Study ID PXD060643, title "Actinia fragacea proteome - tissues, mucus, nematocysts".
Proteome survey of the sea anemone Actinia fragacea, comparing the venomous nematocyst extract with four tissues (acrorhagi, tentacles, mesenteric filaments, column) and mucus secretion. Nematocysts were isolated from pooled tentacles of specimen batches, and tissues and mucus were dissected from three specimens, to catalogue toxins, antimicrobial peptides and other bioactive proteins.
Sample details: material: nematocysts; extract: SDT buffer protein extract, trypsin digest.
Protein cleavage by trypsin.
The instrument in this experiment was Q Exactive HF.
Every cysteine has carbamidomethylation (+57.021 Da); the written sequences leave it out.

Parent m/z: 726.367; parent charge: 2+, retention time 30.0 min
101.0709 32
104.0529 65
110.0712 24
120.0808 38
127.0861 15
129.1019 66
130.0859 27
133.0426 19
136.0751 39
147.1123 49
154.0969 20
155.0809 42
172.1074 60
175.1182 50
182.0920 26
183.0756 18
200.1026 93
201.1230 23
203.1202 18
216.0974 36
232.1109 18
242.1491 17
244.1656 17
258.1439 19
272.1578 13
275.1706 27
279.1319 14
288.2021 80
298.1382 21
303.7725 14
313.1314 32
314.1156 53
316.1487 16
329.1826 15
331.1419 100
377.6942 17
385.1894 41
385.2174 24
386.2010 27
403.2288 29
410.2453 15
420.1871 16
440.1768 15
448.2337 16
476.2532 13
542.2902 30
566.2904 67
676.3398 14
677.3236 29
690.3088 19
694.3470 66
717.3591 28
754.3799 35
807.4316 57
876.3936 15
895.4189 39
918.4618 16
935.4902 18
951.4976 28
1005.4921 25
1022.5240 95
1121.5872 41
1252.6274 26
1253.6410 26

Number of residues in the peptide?
The peptide is 12 residues long.

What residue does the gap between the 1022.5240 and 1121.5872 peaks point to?
The gap is 99.0632, which matches valine (V), residue mass 99.0684.

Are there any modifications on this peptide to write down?
No, there is none to report.

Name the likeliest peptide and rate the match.
QAMVSQIQYQQK
How sure: 99%

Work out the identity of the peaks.
* 147.1123 = y1
* 275.1706 = y2
* 403.2288 = y3
* 566.2904 = y4
* 694.3470 = y5
* 807.4316 = y6
* 935.4902 = y7
* 1022.5240 = y8
* 1121.5872 = y9
* 1252.6274 = y10
* 200.1026 = b2
* 331.1419 = b3
* 129.1019 = y1-H2O
* 130.0859 = y1-NH3
* 258.1439 = y2-NH3
* 385.2174 = y3-H2O
* 386.2010 = y3-NH3
* 677.3236 = y5-NH3
* 918.4618 = y7-NH3
* 1005.4921 = y8-NH3
* 182.0920 = b2-H2O
* 183.0756 = b2-NH3
* 313.1314 = b3-H2O
* 314.1156 = b3-NH3
* 101.0709 = a1
* 172.1074 = a2
* 717.3591 = precursor-H2O++
* 216.0974 = internal SQ
* 242.1491 = internal QI
* 329.1826 = internal SQI
* 420.1871 = internal QYQ
* 104.0529 = immonium M
* 136.0751 = immonium Y
* 1253.6410 = y10 13C